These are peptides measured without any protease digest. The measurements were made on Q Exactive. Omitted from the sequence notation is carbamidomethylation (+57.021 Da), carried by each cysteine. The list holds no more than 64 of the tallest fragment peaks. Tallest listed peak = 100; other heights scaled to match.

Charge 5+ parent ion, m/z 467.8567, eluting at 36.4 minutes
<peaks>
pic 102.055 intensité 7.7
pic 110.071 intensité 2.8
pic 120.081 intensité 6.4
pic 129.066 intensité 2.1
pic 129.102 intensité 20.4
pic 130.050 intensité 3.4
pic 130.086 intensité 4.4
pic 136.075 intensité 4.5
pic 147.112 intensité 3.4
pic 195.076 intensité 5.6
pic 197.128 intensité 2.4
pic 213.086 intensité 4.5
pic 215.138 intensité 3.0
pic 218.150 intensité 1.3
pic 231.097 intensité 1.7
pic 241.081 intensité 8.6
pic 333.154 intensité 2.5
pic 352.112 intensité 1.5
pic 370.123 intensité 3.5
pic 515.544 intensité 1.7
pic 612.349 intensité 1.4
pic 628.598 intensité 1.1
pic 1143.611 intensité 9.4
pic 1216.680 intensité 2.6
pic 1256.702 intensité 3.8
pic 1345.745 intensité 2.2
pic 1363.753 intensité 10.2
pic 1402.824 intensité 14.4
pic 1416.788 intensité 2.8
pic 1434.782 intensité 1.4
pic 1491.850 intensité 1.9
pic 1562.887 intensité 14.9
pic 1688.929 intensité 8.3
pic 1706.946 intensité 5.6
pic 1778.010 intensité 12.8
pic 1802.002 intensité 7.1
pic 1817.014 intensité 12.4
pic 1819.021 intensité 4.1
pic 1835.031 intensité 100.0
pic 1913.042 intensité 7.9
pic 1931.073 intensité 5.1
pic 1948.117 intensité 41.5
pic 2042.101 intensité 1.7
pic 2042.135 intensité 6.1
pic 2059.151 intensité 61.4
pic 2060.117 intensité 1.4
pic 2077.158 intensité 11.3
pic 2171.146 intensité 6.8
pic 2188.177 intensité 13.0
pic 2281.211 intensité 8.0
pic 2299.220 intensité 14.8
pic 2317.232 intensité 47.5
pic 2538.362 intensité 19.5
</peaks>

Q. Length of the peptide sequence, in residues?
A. A total of 21 residues.

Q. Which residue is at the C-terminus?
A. Lysine, symbol K.

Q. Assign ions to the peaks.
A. 102.055 -> a1+ | 120.081 -> F immonium | 129.066 -> int(AG) | 129.102 -> y1-H2O+ | 130.086 -> y1-NH3+ | 147.112 -> y1+ | 218.150 -> y2+ | 231.097 -> a2+ | 241.081 -> b2-H2O+ | 370.123 -> b3-H2O+ | 612.349 -> y17+++ | 1216.680 -> y11+ | 1345.745 -> y12-H2O+ | 1363.753 -> y12+ | 1491.850 -> y13+ | 1562.887 -> y14+ | 1778.010 -> y16+ | 1817.014 -> y17-H2O+ | 1835.031 -> y17+ | 1931.073 -> y18-NH3+ | 1948.117 -> y18+ | 2059.151 -> y19-H2O+ | 2060.117 -> y19-NH3+ | 2077.158 -> y19+ | 2188.177 -> y20-H2O+

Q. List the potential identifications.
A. EEELGSKAKFAGRSFRNPLAK (99%)

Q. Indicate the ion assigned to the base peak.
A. The signal at m/z 1835.031 corresponds to y17+, namely the last 17 residues (GSKAKFAGRSFRNPLAK), charge 1+.